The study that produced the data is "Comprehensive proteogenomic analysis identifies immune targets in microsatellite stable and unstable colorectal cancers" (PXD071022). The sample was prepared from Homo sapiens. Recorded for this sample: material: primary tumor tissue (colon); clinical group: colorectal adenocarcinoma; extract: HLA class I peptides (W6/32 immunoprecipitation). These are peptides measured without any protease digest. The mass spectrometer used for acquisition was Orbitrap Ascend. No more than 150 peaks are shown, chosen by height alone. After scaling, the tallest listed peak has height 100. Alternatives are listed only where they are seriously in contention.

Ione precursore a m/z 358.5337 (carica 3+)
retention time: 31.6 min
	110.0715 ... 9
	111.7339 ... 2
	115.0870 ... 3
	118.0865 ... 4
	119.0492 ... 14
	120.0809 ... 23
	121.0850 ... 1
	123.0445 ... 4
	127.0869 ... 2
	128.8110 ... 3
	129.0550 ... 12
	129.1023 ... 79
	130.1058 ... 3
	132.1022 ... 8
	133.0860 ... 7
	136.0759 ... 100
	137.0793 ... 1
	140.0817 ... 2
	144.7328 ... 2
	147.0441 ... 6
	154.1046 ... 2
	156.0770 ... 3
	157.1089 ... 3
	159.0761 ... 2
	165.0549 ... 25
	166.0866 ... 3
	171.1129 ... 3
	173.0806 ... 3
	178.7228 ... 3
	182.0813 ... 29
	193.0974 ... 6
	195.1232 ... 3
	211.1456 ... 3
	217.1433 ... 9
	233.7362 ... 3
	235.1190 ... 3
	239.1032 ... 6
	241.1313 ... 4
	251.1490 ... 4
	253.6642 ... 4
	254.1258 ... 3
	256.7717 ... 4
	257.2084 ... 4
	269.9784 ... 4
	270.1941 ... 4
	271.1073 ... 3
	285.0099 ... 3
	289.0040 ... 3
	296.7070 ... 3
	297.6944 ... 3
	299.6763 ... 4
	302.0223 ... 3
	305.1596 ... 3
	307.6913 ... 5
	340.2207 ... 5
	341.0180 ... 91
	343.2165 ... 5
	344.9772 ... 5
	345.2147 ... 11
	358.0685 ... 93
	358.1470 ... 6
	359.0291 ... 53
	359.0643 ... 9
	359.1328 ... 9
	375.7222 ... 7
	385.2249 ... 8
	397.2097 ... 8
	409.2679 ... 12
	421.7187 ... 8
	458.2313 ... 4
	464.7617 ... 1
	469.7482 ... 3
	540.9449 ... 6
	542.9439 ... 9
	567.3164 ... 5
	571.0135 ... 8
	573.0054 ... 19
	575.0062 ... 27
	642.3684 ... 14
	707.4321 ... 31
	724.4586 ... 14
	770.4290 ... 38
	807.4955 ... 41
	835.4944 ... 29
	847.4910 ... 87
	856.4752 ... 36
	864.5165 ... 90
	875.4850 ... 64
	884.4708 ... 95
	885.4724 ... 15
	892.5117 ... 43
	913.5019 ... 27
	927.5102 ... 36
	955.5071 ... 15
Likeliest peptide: RLRPPSQGY 95%
Mods: none
Error: +1.4 ppm
Cleavages seen: 4 of 8
Order not fixed by the main ion series: R1-L2, R3-S6
Fragment ions: y1 at 182.0813; y2 at 239.1032; b2 at 270.1941; b6 at 707.4321; b7 at 835.4944; b8 at 892.5117; b2-NH3^2+ at 127.0869; b3-NH3 at 409.2679; b4-NH3^2+ at 253.6642; b6-H2O^2+ at 345.2147; b8-NH3 at 875.4850; a7 at 807.4955; a8 at 864.5165; immonium Y at 136.0759; immonium Y isotope at 137.0793